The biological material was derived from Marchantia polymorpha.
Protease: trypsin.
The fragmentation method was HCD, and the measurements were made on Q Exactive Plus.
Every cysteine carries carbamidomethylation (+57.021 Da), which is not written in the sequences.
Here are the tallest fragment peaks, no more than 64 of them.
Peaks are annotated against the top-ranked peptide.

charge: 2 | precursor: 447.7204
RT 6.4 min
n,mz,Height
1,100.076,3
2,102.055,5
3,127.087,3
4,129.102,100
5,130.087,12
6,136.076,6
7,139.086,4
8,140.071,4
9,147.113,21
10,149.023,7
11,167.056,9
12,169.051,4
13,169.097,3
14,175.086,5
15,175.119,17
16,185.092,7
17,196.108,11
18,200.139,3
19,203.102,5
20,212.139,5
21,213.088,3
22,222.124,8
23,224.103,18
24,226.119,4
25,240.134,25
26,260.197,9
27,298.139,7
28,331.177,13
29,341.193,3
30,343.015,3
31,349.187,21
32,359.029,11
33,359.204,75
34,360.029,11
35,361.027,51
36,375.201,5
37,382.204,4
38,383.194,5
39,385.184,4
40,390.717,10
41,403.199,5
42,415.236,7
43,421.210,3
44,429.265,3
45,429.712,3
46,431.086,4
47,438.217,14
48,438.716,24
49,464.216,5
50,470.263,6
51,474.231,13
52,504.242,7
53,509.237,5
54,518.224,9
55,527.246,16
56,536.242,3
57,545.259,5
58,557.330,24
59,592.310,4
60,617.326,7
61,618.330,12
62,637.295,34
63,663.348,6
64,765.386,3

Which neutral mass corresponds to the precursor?
893.426 Da; that is (m/z − 1.00728) times 2.

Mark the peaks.
y1 (175.119), y3 (359.204), y4 (474.231), y5 (637.295), y6 (765.386), y6(2+) (383.194), b3 (421.210), b4 (536.242), y3-18 (341.193), b2-18 (240.134), b3-18 (403.199), b4-18 (518.224), a1 (102.055), precursor-18(2+) (438.716), int. KYDP (504.242), immonium Y (136.076)

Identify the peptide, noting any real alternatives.
EKYDPSR
Confidence in the match: secure

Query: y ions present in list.
y1, y3, y4, y5 and y6.

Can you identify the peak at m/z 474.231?
m/z 474.231, ion y4, the last 4 residues (DPSR), charge 1+.

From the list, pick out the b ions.
b3 and b4.

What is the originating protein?
C2H2-type domain-containing protein (AXG93_638s1280, A0A176W536), residues 438 to 444 (not unique: other genes encoding it, 1).